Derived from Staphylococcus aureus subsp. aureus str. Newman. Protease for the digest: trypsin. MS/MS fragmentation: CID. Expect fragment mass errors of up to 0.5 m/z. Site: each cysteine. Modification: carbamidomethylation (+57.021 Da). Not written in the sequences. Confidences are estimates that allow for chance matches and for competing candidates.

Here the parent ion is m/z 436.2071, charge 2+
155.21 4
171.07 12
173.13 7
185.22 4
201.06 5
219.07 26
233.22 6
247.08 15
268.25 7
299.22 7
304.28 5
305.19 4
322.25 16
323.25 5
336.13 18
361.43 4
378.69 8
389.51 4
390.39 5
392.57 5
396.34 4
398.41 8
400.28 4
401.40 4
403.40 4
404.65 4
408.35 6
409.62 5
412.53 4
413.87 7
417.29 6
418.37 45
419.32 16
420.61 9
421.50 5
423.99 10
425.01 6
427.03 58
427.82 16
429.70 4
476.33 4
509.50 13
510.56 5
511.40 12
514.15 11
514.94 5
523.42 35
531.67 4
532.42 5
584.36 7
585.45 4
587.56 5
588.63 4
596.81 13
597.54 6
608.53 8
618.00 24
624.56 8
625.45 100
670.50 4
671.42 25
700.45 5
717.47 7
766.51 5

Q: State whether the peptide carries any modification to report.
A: Yes, the peptide carries a heavy SILAC label on K7.

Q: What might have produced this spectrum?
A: DMNDQLK(+8) (99%)

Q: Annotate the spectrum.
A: 155.21 [y1], 268.25 [y2], 396.34 [y3], 511.40 [y4], 625.45 [y5], 378.69 [y6(2+)], 247.08 [b2], 476.33 [b4], 717.47 [b6], 219.07 [a2], 427.03 [p-H2O(2+)]

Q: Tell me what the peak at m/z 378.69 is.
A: At m/z 378.69 the ion is y6(2+), which denotes the last 6 residues (MNDQLK), charge 2+.

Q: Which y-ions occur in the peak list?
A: y1, y2, y3, y4, y5 and y6.

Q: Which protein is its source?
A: Ribosome-recycling factor (frr, A6QGF9), residues 133 to 139.

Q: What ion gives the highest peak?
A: That peak, m/z 625.45, is y5: the last 5 residues (NDQLK), charge 1+.